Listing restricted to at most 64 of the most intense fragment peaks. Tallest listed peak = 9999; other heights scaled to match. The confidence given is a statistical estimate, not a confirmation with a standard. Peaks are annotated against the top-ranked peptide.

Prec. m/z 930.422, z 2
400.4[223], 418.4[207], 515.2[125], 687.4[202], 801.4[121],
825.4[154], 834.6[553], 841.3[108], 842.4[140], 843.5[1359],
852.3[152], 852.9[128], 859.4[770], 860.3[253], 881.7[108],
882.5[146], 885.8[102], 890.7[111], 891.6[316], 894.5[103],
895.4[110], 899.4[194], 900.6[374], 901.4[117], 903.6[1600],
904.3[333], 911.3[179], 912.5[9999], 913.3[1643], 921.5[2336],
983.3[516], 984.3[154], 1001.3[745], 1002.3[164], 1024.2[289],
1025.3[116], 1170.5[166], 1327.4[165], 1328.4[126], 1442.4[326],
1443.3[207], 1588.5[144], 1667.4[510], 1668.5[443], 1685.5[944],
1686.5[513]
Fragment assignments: {"687.4": "b(5)", "843.5": "b(15)^2 or y(15)-H2O^2", "859.4": "b(7)", "860.3": "b(7) 13C", "921.5": "prec-H2O^2", "983.3": "y(9)-H2O", "1001.3": "y(9)", "1002.3": "y(9) 13C", "1327.4": "b(12)", "1328.4": "b(12) 13C", "1442.4": "b(13)", "1667.4": "b(15)-H2O", "1685.5": "b(15)", "1686.5": "b(15) 13C"}
Likeliest peptide: RPYNRGDGQPGEDQDR [fairly high]
Modified residues: none | Theoretical neutral mass: 1858.8306 Da | Matched intensity: 32% | Source protein: CSD domain-containing protein (BEMITA_LOCUS4728, A0A9P0F1Y9) | Position in protein: 173-188 | Taxon: Bemisia tabaci | Neutral mass: 1858.829 Da | Order not shown by the fragments: R1-R5, G6-D7, G8-E12, Q14-D15

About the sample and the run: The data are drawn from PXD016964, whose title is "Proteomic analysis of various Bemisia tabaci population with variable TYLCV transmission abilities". The sample analysed here came from Bemisia tabaci. Proteins were proteolysed with trypsin. Instrument | LTQ Orbitrap Velos. Fragments were measured at unit resolution, so match them within 0.5 m/z.